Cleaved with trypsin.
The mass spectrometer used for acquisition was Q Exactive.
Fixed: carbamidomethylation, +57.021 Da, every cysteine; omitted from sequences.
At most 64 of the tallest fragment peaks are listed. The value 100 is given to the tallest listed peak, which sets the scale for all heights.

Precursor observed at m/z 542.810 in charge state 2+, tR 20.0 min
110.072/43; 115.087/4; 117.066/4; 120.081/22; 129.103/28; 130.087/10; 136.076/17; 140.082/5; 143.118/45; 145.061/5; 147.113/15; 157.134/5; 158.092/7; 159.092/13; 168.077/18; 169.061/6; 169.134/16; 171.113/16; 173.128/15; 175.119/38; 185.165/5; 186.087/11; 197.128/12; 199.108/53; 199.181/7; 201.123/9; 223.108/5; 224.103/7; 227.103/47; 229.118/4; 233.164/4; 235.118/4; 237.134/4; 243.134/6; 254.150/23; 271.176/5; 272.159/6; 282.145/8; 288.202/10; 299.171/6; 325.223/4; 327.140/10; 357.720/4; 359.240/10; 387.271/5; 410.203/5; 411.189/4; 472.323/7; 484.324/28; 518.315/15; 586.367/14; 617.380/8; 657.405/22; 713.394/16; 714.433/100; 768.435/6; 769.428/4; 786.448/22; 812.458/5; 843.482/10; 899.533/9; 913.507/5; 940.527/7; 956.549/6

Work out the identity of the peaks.
y1 +R at 175.119 | y2 +L at 288.202 | y3 +A at 359.240 | y4 +L at 472.323 | y5 +N at 586.367 | y6 +A at 657.405 | y7 +E at 786.448 | y8 +I at 899.533 | y9 +G at 956.549 | b2 +QG at 186.087 | b3 +I at 299.171 | y7-H2O at 768.435 | b2-H2O at 168.077 | b2-NH3 at 169.061 | b3-NH3 at 282.145 | b4-H2O at 410.203 | b4-NH3 at 411.189 | a2 at 158.092 | a3 at 271.176

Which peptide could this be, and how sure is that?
{"QGIEANLALR": 0.99}
Another precursor seems to contribute: GSPEPVMVLR (2+), giving b2 at 145.061 | y3 at 387.271 | y4 at 518.315 | y5 at 617.380 | y6 at 714.433 | y8 at 940.527